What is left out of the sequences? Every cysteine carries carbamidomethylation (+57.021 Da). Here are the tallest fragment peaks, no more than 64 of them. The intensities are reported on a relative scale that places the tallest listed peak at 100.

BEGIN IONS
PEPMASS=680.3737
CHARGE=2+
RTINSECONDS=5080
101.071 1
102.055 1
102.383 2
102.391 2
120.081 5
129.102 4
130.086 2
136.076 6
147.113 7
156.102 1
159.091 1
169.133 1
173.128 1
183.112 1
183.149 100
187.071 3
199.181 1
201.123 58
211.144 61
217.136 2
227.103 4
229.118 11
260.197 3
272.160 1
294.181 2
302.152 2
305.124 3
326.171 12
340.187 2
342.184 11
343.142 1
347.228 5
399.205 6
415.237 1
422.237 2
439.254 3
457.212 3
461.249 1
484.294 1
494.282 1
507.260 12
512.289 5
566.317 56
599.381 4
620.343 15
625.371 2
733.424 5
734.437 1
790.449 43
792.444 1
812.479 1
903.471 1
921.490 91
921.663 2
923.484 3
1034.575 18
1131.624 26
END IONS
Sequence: DIPIMGILCSLK
Certainty: near certain
Close rivals: n/a
PTMs: only the fixed ones | Formula: C60H106N14O17S2 | Error: +2.0 ppm | Matched intensity: 90% | From protein: Uncharacterized protein (PSYICH_LOCUS11121, A0A9P0D7J7) | Position in protein: 996-1007 | Residues the ladder does not order: D1-I2
Peak annotations: 183.149 int(IP-CO), 921.490 y8, 211.144 int(IP), 201.123 a2, 566.317 y10^2+, 790.449 y7, 1131.624 y10, 1034.575 y9, 620.343 y5, 507.260 y4, 326.171 b3, 229.118 b2, 342.184 int(PIM), 147.113 y1, 399.205 int(PIMG), 733.424 y6, 347.228 y3, 512.289 int(PIMGI), 129.102 y1-H2O, 260.197 y2, 439.254 b4, 130.086 y1-NH3, 625.371 int(PIMGIL), 302.152 int(IMG), 461.249 y8^2+, 415.237 int(IMGI), 903.471 y8-H2O

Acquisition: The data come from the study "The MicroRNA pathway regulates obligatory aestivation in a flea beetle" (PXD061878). This sample is of Psylliodes chrysocephalus origin. Sample conditions: material: whole body, adult females (pool of 4). Peptides were produced with trypsin as the protease. Note that the data were acquired on Q Exactive with HCD fragmentation.